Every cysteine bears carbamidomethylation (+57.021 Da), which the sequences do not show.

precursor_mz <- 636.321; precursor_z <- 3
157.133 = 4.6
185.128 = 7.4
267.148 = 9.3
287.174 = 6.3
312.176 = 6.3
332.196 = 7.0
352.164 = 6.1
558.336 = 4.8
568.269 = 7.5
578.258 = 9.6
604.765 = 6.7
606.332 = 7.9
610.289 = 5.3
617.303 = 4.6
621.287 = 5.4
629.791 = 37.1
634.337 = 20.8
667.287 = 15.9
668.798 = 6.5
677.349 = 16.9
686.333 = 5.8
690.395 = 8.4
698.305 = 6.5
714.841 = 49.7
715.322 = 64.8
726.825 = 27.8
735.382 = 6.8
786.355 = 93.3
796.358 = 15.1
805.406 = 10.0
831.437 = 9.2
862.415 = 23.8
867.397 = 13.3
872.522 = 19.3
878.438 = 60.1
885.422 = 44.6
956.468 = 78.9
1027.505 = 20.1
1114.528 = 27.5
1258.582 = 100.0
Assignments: 578.258 y5, 715.322 y6 +H, 786.355 y7 +A, 885.422 y8 +V, 1027.505 y10 +AA, 1114.528 y11 +S, 1258.582 y13 +GS, 629.791 y13^2, 686.333 y14^2 +L, 714.841 y15^2 +G, 185.128 b2 +IA, 332.196 b3 +F, 621.287 y13-17^2, 157.133 a2, 352.164 internal-FFG
Peptide: IAFFGLGSSAAVAHDAMNK - 0.99
Mods: none
Formula: C85H131N23O25S
Monoisotopic mass: 1905.9407 Da
Backbone bonds with an ion: 11 of 18
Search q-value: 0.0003
Precursor neutral mass: 1905.941 Da
Residues the ladder does not order: I1-A2, G7-S8, D15-K19

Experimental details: The digesting enzyme was trypsin. Measurements were performed with Q Exactive as the instrument.